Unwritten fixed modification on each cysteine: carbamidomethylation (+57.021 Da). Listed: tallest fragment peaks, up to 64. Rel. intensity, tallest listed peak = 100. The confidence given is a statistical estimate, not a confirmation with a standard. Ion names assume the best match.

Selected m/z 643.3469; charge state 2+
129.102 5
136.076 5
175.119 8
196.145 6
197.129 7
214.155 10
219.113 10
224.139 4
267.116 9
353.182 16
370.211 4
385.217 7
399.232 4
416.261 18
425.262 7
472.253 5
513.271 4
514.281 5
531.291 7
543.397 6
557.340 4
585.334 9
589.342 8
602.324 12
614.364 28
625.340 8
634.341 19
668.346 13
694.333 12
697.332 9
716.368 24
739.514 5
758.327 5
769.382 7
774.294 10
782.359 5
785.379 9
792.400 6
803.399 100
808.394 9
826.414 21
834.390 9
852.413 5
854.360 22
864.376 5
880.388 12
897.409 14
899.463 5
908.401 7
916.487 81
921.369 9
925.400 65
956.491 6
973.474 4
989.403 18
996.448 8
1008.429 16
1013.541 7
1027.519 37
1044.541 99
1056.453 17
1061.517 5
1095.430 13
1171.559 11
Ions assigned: [(175.119, "y1+ +R"), (416.261, "y3+ +LQ"), (531.291, "y4+ +D"), (602.324, "y5+ +A"), (716.368, "y6+ +N"), (803.399, "y7+ +S"), (916.487, "y8+ +L"), (1044.541, "y9+ +Q"), (370.211, "b3+ +QIQ"), (399.232, "y3-NH3+"), (513.271, "y4-H2O+"), (899.463, "y8-NH3+"), (1027.519, "y9-NH3+"), (224.139, "b2-H2O+"), (353.182, "b3-NH3+"), (852.413, "b8-H2O+"), (214.155, "a2+"), (634.341, "prec-H2O++")]
Rank 1: QIQLSNADLQR
ID confidence: confident
Could also be: none
Modified residues: none
Elemental formula: C53H92N18O19
Theoretical neutral mass: 1284.6786 Da
Bond coverage: 8 of 10
Order taken from the database: Q1-I2, L9-Q10

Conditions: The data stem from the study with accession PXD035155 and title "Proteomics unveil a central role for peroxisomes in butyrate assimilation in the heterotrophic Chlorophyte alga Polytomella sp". The sample analysed here came from Polytomella sp. SAG 198.80. Sample conditions: strain: SAG 198.80; material: cells; medium: HBP medium with butyrate (1 gC/L); time: exponential growth phase. The sample was digested using trypsin. Data acquired on Q Exactive HF.